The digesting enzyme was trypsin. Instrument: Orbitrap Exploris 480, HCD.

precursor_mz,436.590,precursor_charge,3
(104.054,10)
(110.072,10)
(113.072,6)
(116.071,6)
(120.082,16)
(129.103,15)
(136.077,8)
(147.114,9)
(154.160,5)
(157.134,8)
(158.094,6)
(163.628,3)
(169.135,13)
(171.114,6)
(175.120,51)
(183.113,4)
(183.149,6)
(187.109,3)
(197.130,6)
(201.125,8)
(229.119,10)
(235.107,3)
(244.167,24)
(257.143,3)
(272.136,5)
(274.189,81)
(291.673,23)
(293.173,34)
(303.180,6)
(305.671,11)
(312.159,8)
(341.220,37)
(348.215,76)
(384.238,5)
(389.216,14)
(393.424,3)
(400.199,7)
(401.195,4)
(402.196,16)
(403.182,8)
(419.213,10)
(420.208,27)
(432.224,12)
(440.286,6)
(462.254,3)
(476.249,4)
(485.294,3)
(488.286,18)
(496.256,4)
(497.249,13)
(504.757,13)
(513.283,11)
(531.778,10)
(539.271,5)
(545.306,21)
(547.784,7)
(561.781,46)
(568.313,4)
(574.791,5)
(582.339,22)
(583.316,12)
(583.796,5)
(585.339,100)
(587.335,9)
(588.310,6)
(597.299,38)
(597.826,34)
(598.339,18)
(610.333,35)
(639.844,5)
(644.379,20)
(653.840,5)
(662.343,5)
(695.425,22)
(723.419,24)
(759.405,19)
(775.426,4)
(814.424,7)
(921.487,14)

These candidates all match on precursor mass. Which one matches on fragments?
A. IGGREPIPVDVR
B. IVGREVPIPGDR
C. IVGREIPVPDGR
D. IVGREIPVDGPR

Pick A, IGGREPIPVDVR. Matched b and y ions: 13 for A, 2 for B, 2 for C and 2 for D.

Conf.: almost certain
Explained peaks: 175.12 y1 | 274.19 y2 | 389.22 y3 | 488.29 y4 | 585.34 y5 | 293.17 y5^2 | 171.11 b2 | 384.24 b4 | 513.28 b5 | 257.14 b5^2 | 610.33 b6 | 305.67 b6^2 | 723.42 b7 | 158.09 y1-NH3 | 568.31 y5-NH3 | 496.26 b5-NH3 | 582.34 a6 | 695.43 a7 | 312.16 int(PVD) | 400.20 int(GGRE)
Apparently also in the isolation window: LDVLEQR, 2+, precursor 436.75. Ions: 229.12 b2 | 303.18 y2 | 432.22 y3 | 545.31 y4 | 644.38 y5 | 759.41 y6